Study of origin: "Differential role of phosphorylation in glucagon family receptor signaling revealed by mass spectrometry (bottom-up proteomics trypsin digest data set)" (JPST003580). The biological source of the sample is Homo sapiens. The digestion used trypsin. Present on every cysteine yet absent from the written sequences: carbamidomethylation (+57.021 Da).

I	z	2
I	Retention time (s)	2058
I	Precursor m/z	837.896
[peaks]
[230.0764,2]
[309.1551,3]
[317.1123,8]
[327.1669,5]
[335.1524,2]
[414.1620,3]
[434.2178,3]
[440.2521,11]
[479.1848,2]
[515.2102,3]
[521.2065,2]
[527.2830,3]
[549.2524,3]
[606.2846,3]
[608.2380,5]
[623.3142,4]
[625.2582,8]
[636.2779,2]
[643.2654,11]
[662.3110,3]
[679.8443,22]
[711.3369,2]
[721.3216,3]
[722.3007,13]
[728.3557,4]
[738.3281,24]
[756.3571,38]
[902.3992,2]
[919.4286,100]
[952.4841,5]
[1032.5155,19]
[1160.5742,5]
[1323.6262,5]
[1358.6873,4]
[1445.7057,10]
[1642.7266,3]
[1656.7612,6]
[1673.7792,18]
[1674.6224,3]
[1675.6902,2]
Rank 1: NDSPTQIPVSSDVCR (99%)
Modified residues: only the fixed ones
Chemical formula: C67H111N21O27S
Explained intensity: 81%
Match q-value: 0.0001
Source protein: TBC1 domain family member 15 (TBC1D15, Q8TC07)
Location: 673-687
Protein's organism: Homo sapiens
Observed mass: 1673.777 Da
Fragment matches: 335.1524 y2; 434.2178 y3; 549.2524 y4; 636.2779 y5; 919.4286 y8; 1032.5155 y9; 1160.5742 y10; 1358.6873 y12; 679.8443 y12^2; 1445.7057 y13; 230.0764 b2; 317.1123 b3; 414.1620 b4; 515.2102 b5; 643.2654 b6; 756.3571 b7; 952.4841 b9; 902.3992 y8-NH3; 625.2582 b6-H2O; 738.3281 b7-H2O; 1323.6262 b13-NH3; 728.3557 a7; 309.1551 internal-PTQ-H2O; 327.1669 internal-PTQ; 440.2521 internal-PTQI